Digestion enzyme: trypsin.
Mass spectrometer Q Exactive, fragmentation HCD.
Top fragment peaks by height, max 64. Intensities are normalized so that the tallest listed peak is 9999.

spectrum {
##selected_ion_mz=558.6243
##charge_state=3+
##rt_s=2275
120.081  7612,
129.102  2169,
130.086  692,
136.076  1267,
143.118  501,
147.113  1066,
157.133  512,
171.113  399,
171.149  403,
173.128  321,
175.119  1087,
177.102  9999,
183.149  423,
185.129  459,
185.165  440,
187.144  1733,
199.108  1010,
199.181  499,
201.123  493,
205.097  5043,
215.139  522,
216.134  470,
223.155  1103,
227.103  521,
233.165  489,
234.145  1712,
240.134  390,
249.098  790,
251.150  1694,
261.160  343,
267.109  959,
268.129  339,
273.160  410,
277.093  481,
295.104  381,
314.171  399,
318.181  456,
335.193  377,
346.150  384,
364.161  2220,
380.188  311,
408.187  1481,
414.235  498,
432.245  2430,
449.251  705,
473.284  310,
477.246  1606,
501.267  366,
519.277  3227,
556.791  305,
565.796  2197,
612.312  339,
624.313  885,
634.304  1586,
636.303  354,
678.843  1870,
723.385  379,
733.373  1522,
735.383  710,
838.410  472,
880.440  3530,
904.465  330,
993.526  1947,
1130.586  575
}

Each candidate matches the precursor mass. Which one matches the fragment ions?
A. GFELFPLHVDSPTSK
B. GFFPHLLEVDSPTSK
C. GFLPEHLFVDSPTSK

Option C: GFLPEHLFVDSPTSK. Matched b and y ions: 9 for A, 9 for B and 15 for C.

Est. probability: 99%
Ions assigned: 177.102: a2+; 120.081: immonium F; 205.097: b2+; 880.440: y8+; 519.277: y5+; 432.245: y4+; 364.161: int PEH; 565.796: y10++; 129.102: y1-H2O+; 993.526: y9+; 678.843: y12++; 234.145: y2+; 251.150: int HL; 477.246: int LPEH; 634.304: y6+; 733.373: y7+; 223.155: int HL-CO; 147.113: y1+; 199.108: int PT; 267.109: int EH; 624.313: int PEHLF; 249.098: int EH-H2O; 735.383: y13++; 130.086: y1-NH3+; 1130.586: y10+; 227.103: int PE; 414.235: y4-H2O+; 233.165: int FL-CO; 216.134: y2-H2O+; 318.181: b3+; 171.113: int PT-CO; 346.150: int PEH-H2O; 723.385: int PEHLFV; 335.193: y3+; 501.267: y5-H2O+; 261.160: int FL; 556.791: y10-H2O++